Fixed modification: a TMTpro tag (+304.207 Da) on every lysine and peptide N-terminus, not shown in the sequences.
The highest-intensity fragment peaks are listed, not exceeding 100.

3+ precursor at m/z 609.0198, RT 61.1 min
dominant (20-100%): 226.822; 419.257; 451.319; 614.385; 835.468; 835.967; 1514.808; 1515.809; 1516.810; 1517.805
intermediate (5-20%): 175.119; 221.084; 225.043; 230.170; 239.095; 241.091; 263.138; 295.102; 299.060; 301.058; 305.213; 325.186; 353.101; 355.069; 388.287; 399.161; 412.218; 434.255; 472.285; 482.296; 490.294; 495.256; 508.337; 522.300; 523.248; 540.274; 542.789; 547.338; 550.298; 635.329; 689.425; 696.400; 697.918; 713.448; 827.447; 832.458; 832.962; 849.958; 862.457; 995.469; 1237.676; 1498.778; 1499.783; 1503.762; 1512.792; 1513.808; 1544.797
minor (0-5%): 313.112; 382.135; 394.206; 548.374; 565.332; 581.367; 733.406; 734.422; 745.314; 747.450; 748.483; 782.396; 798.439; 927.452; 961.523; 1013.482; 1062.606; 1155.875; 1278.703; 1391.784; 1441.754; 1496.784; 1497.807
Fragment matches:
| m/z | ion |
|---|---|
| 175.12 | y1 |
| 305.21 | cleaved tag |
| 434.26 | b1 |
| 482.30 | y5++ |
| 547.34 | b2 |
| 696.40 | y8++ |
| 733.41 | b3 |
| 862.46 | b4 |
| 961.52 | b5 |
| 1278.70 | y7 |
| 1391.78 | y8 |
Suggested sequence: ELWEVKQER (90%)
Elemental formula: C70[13C]14H135N17[15N]4O23; Precursor mass error: -0.8 ppm; Matched intensity: 9%; Bonds covered: 6 of 8; Observed mass: 1824.038 Da
Probable second peptide in the scan: NTDFSGSVVYK (3+), giving y1 451.32, b3 635.33, y3 713.45, b4 782.40, b7 1013.48

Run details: The peptides result from digestion with trypsin. The instrument was Orbitrap Fusion Lumos.